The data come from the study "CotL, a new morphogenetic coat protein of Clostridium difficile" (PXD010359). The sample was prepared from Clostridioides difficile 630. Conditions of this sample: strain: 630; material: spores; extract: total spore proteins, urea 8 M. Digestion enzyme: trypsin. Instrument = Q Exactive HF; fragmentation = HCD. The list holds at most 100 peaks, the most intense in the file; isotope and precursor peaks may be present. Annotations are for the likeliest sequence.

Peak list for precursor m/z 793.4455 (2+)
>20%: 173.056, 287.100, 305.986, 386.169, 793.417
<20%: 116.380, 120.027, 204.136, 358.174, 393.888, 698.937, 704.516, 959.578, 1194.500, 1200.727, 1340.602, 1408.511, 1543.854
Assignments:
204.136: y2 +GK
959.578: y9
1200.727: y11 +IQ
173.056: b1 +(+43.01)-E
287.100: b2 +N
386.169: b3 +V
358.174: a3
Matches:
1. (+43.01)-ENVIQTVSLELLGK - 40%
Precursor neutral mass: 1584.876 Da